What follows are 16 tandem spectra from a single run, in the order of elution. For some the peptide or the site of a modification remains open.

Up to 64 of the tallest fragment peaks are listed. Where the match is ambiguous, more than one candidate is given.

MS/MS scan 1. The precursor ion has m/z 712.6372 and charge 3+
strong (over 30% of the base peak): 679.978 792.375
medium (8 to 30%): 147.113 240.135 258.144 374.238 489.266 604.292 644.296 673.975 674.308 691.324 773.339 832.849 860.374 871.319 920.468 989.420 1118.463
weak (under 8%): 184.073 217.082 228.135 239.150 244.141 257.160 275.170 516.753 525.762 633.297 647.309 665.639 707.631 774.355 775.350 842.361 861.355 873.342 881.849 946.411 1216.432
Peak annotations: 147.113 = y1, 217.082 = internal ES, 228.135 = internal VQ, 244.141 = b2, 257.160 = y2-H2O, 258.144 = y2-NH3, 275.170 = y2, 374.238 = y3, 489.266 = y4, 604.292 = y5, 633.297 = y11++, 644.296 = b6-H3PO4, 674.308 = y6-NH3, 679.978 = parent-H3PO4+++, 691.324 = y6, 773.339 = b7-H3PO4, 774.355 = y7-H2O, 775.350 = y7-NH3, 792.375 = y7, 832.849 = b15-H3PO4++, 860.374 = b8-H3PO4, 871.319 = b7, 920.468 = y8, 946.411 = b17-H3PO4++, 989.420 = b9-H3PO4, 1118.463 = b10-H3PO4, 1216.432 = b10
What it could be:
  SRT(ph)STEESEEKTSN(deam)DVQK 90%
Matched intensity: 85%

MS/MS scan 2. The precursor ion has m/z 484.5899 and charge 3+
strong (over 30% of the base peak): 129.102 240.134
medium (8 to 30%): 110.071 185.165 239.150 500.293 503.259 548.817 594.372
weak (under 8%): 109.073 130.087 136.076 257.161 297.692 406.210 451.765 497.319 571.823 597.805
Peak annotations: 239.150 = b2-H2O, 240.134 = b2-NH3, 257.161 = b2, 297.692 = y5++, 451.765 = y8-H3PO4++, 497.319 = y4, 500.293 = y9-H3PO4++, 548.817 = y10-H3PO4++, 594.372 = y5, 597.805 = y10++
What it could be:
  KQPPPQT(ph)PPKPR with an M+1 precursor 90%
Matched intensity: 49%

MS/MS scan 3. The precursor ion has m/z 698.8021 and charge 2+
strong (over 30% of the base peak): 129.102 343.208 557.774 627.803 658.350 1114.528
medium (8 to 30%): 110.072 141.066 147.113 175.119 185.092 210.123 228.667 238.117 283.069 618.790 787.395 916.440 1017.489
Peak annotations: 175.119 = y1, 185.092 = b2-H3PO4, 283.069 = b2, 343.208 = y3, 557.774 = y10++, 658.350 = y6, 787.395 = y7, 916.440 = y8, 1017.489 = y9, 1114.528 = y10
What it could be:
  TT(ph)PTEETVDAPR 80%
  T(ph)TPTEETVDAPR 20%

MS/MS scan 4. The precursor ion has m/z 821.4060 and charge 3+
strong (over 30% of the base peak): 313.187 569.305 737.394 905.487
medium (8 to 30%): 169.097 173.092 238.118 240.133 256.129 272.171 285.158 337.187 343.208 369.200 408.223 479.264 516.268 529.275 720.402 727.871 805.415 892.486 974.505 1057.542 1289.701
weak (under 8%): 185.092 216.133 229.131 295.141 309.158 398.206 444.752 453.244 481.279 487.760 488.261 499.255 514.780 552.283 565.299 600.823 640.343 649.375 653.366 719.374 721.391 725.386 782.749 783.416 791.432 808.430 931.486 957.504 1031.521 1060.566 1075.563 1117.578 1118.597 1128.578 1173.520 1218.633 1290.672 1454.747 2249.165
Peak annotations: 169.097 = internal AP, 173.092 = b2, 185.092 = internal PS, 216.133 = internal SK, 238.118 = internal APS-H2O, 240.133 = internal APA, 256.129 = internal APS, 272.171 = y2, 285.158 = y5++, 313.187 = internal PSK, 337.187 = internal PAPA, 343.208 = y3, 369.200 = y7++, 398.206 = internal PASAA, 408.223 = internal PAPAA, 453.244 = y9++, 481.279 = internal PSKPA, 487.760 = y10-H3PO4++, 552.283 = y5-NH3, 565.299 = b6-NH3, 569.305 = y5, 600.823 = b14-H2O++, 640.343 = y6, 653.366 = b7, 719.374 = y7-H2O, 737.394 = y7, 808.430 = y8, 892.486 = b10, 905.487 = y9, 974.505 = y10-H3PO4, 1060.566 = b12, 1075.563 = y11-H3PO4, 1173.520 = y11, 1218.633 = b14, 1289.701 = b15
What it could be:
  TAPSKPAPAAPASAATS(ph)PAPAPEAPR 98%
Matched intensity: 73%

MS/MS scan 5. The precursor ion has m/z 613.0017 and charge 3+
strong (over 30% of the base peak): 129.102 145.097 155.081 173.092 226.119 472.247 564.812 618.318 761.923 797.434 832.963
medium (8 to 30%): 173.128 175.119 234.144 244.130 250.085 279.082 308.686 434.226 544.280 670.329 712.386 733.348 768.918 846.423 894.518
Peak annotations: 129.102 = y1-H2O, 145.097 = a2, 155.081 = b2-H2O, 173.092 = b2, 226.119 = b3-H2O, 244.130 = b3, 472.247 = y8++, 618.318 = y5, 712.386 = y13++, 733.348 = y6, 761.923 = y14++, 797.434 = y15++, 832.963 = y16++, 846.423 = y7, 894.518 = b10
What it could be:
  ATAAVARPGVPLDEREGK 90%
Matched intensity: 69%

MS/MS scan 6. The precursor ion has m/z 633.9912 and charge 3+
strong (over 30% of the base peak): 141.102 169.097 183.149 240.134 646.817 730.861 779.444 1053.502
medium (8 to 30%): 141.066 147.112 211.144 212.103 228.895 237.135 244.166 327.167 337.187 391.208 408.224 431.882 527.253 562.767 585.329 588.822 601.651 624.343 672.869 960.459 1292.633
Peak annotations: 141.066 = b2-H2O, 147.112 = y1, 212.103 = b3-H2O, 240.134 = internal APA, 244.166 = y2, 327.167 = b4, 337.187 = internal PAPA, 408.224 = internal PAPAA, 527.253 = y9++, 562.767 = y10++, 646.817 = y12++, 730.861 = y14++, 1053.502 = y9, 1292.633 = y12
What it could be:
  ASAPIPAPAAPTTQKSS(ph)PK 55%
  ASAPIPAPAAPTTQKS(ph)SPK 20%
  ASAPIPAPAAPTT(ph)QKSSPK 10%
  ASAPIPAPAAPT(ph)TQKSSPK 5%

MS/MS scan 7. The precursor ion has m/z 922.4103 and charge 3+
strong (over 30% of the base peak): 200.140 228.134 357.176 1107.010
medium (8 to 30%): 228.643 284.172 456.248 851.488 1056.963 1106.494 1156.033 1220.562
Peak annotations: 200.140 = a2, 228.134 = b2, 284.172 = y2, 357.176 = b3, 456.248 = b4, 851.488 = y8-H2O, 1056.963 = y19-H3PO4++, 1106.494 = y20-H3PO4++, 1156.033 = y21-H3PO4++, 1220.562 = y22-H3PO4++
What it could be:
  NLEVVDEEQEDGKS(ph)EN(deam)GSAKIEHK 55%

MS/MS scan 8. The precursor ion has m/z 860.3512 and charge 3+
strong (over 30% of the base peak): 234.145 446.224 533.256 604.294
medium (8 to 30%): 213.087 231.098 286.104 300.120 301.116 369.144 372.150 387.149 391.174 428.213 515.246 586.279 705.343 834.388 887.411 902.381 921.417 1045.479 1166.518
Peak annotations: 213.087 = internal PD, 231.098 = internal TE, 234.145 = y2, 300.120 = internal SPD, 301.116 = b4, 372.150 = b5, 387.149 = internal SPDS, 428.213 = y4-H2O, 446.224 = y4, 515.246 = y5-H2O, 533.256 = y5, 586.279 = y6-H2O, 604.294 = y6, 887.411 = y9-H3PO4, 902.381 = b11, 1045.479 = y11-H3PO4
What it could be:
  GAGDAADSSAVTESSESAS(ph)DVASPDSK with an M+1 precursor 70%
  GAGDAADSSAVTESSES(ph)ASDVASPDSK with an M+1 precursor 15%

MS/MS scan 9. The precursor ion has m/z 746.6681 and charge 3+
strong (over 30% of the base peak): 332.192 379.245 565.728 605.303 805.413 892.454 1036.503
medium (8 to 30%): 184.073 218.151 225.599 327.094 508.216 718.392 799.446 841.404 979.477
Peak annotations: 218.151 = y2, 332.192 = y3, 379.245 = b3, 508.216 = b8++, 565.728 = b9++, 605.303 = y5, 718.392 = y6, 805.413 = y7, 892.454 = y8, 979.477 = y9, 1036.503 = y10
What it could be:
  KLHS(ph)PEQDDAGSSSISWNAK with an M+1 precursor 99%
Matched intensity: 85%

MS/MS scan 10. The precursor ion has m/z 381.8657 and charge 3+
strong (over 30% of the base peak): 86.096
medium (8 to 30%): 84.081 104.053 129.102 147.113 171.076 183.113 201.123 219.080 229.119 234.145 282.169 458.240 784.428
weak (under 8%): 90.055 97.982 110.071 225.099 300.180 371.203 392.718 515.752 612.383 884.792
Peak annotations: 84.081 = imm K-NH3, 86.096 = imm L/I, 104.053 = imm M, 110.071 = imm H, 129.102 = y1-H2O, 147.113 = y1, 201.123 = a2, 225.099 = internal HS, 229.119 = b2, 234.145 = y2, 371.203 = y3, 392.718 = y7++, 458.240 = y8++, 515.752 = y9++, 612.383 = y5, 784.428 = y7
What it could be:
  LDMGDKIHSK 99%
Matched intensity: 76%

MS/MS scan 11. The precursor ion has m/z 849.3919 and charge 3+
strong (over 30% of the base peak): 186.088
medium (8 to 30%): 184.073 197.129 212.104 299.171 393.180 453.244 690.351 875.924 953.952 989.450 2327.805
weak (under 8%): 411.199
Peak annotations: 186.088 = b2, 212.104 = internal GPG, 299.171 = b3, 393.180 = y3, 453.244 = b5-H2O, 690.351 = y6
What it could be:
  GQITAAGTPTGTLNGHGPGS(ph)PSIMDK with an M+1 precursor 25%
  GQITAAGT(ph)PTGTLNGHGPGSPSIMDK with an M+1 precursor 15%

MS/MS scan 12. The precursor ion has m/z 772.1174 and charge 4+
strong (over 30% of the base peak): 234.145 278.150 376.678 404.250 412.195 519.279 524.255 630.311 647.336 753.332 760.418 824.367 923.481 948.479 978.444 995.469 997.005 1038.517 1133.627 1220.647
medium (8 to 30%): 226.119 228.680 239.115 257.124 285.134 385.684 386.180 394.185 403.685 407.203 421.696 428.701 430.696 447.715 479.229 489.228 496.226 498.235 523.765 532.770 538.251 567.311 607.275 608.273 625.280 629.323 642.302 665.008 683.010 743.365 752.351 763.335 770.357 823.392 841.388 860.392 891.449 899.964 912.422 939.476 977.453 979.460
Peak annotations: 234.145 = y2, 239.115 = b2-H2O, 257.124 = b2, 285.134 = internal HF, 376.678 = b6-H2O++, 385.684 = b6++, 386.180 = internal HFT, 394.185 = b3, 404.250 = y4, 412.195 = b7-H2O++, 447.715 = b8-H2O++, 498.235 = b9-H3PO4++, 519.279 = y5, 567.311 = y10++, 625.280 = b5-NH3, 629.323 = y6-H2O, 630.311 = y6-NH3, 642.302 = b5, 647.336 = y6, 665.008 = y18+++, 752.351 = b6-H2O, 753.332 = b6-NH3, 760.418 = y7, 770.357 = b6, 823.392 = b7-H2O, 824.367 = b7-NH3, 841.388 = b7, 891.449 = y16-NH3++, 899.964 = y16++, 912.422 = b8, 923.481 = y8, 939.476 = y17-H2O++, 948.479 = y17++, 995.469 = b9-H3PO4, 997.005 = y18++, 1038.517 = y19-H3PO4++, 1133.627 = y10, 1220.647 = y11
What it could be:
  QQHFTQAAT(ph)PPPTNHESPLYLQN(deam)GLSK 90%
Matched intensity: 73%

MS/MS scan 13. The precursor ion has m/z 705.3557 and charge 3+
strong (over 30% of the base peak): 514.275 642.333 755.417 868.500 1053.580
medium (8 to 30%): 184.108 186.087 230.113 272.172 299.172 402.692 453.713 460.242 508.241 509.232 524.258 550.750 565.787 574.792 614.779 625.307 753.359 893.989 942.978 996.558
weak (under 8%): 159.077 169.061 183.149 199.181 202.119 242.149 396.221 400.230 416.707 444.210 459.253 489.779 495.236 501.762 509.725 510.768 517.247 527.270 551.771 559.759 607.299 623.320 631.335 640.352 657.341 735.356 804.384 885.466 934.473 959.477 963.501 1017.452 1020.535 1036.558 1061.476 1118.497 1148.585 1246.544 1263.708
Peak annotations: 159.077 = internal GT, 186.087 = internal GQ, 202.119 = a3, 230.113 = b3, 242.149 = internal QI, 272.172 = y2, 299.172 = internal LGQ, 396.221 = internal PLGQ, 400.230 = y3, 510.768 = b11-H3PO4++, 514.275 = y4, 527.270 = internal QNQR, 550.750 = b11-H2O++, 559.759 = b11++, 574.792 = b12-H3PO4++, 614.779 = b12-H2O++, 625.307 = y5-NH3, 631.335 = b13-H3PO4++, 642.333 = y5, 753.359 = b8-H3PO4, 755.417 = y6, 868.500 = y7, 893.989 = y16-H3PO4++, 942.978 = y16++, 963.501 = b10-H3PO4, 996.558 = y8, 1036.558 = y9-NH3, 1053.580 = y9, 1061.476 = b10, 1118.497 = b11, 1148.585 = b12-H3PO4, 1263.708 = y11
What it could be:
  AGTPSRNS(ph)PLGQIIQNQRP 90%
  AGTPS(ph)RNSPLGQIIQNQRP 10%
Matched intensity: 70%

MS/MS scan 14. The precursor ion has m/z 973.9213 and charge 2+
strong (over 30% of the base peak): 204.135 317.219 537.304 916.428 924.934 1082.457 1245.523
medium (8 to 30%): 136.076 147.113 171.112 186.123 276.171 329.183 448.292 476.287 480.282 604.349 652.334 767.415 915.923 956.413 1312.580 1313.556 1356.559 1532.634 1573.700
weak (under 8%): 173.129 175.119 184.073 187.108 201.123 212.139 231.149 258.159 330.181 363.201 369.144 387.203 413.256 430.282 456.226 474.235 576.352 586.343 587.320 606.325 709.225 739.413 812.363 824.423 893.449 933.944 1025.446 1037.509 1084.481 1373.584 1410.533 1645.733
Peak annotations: 136.076 = imm Y, 147.113 = y1, 171.112 = internal LG, 173.129 = internal SI-CO, 186.123 = y2-H2O, 187.108 = y2-NH3, 201.123 = internal SI, 204.135 = y2, 258.159 = b2-H2O, 276.171 = b2, 317.219 = y3, 329.183 = internal SIQ, 363.201 = b3, 448.292 = a4, 476.287 = b4, 480.282 = y4, 537.304 = y5, 576.352 = a5, 586.343 = b5-H2O, 587.320 = b5-NH3, 604.349 = b5, 652.334 = y6, 739.413 = a6, 767.415 = b6, 812.363 = y7, 824.423 = b7, 893.449 = b8-H3PO4, 924.934 = parent-H3PO4++, 956.413 = y9, 1025.446 = y10-H3PO4, 1037.509 = b10-H3PO4, 1082.457 = y11-H3PO4, 1245.523 = y12-H3PO4, 1312.580 = b12-H3PO4, 1373.584 = y13-H3PO4, 1410.533 = b12, 1532.634 = b14-H3PO4, 1573.700 = y15-H3PO4, 1645.733 = b15-H3PO4
What it could be:
  KFSIQYGS(ph)GSC(cam)N(deam)GYLGK 90%
Matched intensity: 84%

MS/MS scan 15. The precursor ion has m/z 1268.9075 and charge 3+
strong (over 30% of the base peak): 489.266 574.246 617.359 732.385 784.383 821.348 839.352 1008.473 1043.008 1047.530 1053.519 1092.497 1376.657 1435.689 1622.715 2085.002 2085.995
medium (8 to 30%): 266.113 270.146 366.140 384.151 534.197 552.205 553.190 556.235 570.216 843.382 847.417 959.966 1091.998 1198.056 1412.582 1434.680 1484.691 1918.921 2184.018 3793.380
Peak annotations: 266.113 = b3-H2O, 270.146 = internal PAT, 384.151 = internal PN(deam)GN, 489.266 = y5, 552.205 = b6-H2O, 553.190 = b6-NH3, 570.216 = b6, 574.246 = internal PSSSSQ, 617.359 = y6, 732.385 = y7, 821.348 = b9-H2O, 839.352 = b9, 847.417 = y8, 959.966 = y19++, 1043.008 = y21-H3PO4++, 1047.530 = y10, 1091.998 = y21++, 1092.497 = y21++ iso1, 1376.657 = y13, 1412.582 = b15, 1434.680 = y29-H3PO4++, 1622.715 = b17, 1918.921 = y19, 2085.002 = y21-H3PO4, 2085.995 = y21-H3PO4 iso1
What it could be:
  EGPN(deam)GNPATPSSSSQPIPS(ph)PSASSIAEESLDDKPSGTK 80%
  EGPNGN(deam)PATPSSSSQPIPS(ph)PSASSIAEESLDDKPSGTK 10%

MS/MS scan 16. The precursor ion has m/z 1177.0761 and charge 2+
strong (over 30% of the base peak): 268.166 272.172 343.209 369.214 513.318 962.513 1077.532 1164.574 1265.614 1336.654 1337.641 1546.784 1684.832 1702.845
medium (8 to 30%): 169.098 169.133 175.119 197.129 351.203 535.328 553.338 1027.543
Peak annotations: 169.098 = internal AP, 169.133 = internal PV-CO, 175.119 = y1, 197.129 = internal PV, 268.166 = internal APV, 272.172 = y2, 343.209 = y3, 369.214 = internal PVAT, 513.318 = y5, 535.328 = b6-H2O, 553.338 = b6, 962.513 = y9, 1077.532 = y10, 1164.574 = y11, 1265.614 = y12, 1336.654 = y13, 1546.784 = y15, 1702.845 = y17-H3PO4
What it could be:
  IAPVATS(ph)SPIATSN(deam)SQSFGIAPR 90%
Matched intensity: 81%

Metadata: Source species: Caenorhabditis elegans. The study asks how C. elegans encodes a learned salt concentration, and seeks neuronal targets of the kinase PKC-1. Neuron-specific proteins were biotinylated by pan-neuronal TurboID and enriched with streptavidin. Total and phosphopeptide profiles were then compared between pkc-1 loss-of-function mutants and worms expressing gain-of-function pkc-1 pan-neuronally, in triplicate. The sample: material: whole animals, neuronal proteins labelled by TurboID; genotype: pan-neuronal pkc-1(A160E) gain of function; pan-neuronal TurboID; time: young adult; extract: streptavidin-enriched proteins, phosphopeptides. The protease used was trypsin. Fragmentation was carried out by HCD, with Q Exactive HF as the instrument.